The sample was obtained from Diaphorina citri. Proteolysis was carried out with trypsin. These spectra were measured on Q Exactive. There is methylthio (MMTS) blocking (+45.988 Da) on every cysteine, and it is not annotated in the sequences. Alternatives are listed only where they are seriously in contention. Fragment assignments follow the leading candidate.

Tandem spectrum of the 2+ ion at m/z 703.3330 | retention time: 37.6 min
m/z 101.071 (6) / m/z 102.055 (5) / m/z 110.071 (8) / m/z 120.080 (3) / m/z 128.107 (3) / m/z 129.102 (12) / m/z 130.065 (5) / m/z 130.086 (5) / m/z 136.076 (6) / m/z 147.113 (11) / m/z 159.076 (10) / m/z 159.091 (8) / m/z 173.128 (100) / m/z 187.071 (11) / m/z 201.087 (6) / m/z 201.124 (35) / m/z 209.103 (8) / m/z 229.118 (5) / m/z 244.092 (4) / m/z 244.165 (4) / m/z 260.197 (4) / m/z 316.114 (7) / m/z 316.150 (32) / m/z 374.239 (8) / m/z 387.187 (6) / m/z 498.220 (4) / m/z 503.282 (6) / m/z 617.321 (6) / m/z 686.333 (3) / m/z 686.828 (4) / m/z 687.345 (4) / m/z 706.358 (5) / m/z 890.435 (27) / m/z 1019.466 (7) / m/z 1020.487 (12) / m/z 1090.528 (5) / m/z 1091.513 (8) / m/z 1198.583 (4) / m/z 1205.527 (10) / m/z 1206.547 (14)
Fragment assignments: 147.113: y1, 260.197: y2, 374.239: y3, 503.282: y4, 617.321: y5, 890.435: y7, 201.124: b2, 316.150: b3, 387.187: b4, 129.102: y1-H2O, 130.086: y1-NH3, 498.220: b5-H2O, 173.128: a2, 159.076: int. DA-CO, 187.071: int. DA, 201.087: int. AE, 229.118: int. LD, 244.092: int. NE, 316.114: int. DAE, 102.055: Imm-E, 159.091: Imm-W
Candidates:
  SLDAEWSNENLK [confident, 99%]
Modified residues: none; Chemical formula: C60H92N16O23; Theoretical neutral mass: 1404.6521 Da; Error: -0.5 ppm; Matched intensity: 72%; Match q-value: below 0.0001